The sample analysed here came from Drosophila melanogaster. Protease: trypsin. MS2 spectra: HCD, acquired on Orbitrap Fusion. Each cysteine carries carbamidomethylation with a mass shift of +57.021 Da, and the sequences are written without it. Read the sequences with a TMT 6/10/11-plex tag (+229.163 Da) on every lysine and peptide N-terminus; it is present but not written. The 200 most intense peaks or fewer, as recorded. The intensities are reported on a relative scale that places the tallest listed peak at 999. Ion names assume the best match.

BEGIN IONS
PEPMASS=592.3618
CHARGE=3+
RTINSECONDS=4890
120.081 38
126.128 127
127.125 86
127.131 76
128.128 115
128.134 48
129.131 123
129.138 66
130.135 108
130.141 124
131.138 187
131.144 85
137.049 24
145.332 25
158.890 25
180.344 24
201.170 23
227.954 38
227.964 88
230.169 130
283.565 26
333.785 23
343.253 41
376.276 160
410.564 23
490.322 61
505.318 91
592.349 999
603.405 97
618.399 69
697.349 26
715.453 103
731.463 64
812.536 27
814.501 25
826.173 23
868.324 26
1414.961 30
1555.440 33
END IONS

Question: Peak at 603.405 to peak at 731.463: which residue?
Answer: The spacing of 128.058 matches glutamine (Q), whose residue mass is 128.059.

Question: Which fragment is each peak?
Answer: 376.276 y1 +K, 505.318 y2 +E, 618.399 y3 +L, 715.453 y4 +P, 343.253 b1 +I, 490.322 b2 +F, 603.405 b3 +L, 731.463 b4 +Q, 814.501 b5-H2O, 120.081 immonium F, 230.169 intact tag, 126.128 reporter, 127.125 reporter, 127.131 reporter, 128.128 reporter, 128.134 reporter, 129.131 reporter, 129.138 reporter, 130.135 reporter, 130.141 reporter, 131.138 reporter, 131.144 reporter

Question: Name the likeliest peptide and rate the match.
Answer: IFLQTEVPLEK
Confidence in the match: 0.99

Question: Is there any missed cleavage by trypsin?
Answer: No site was missed.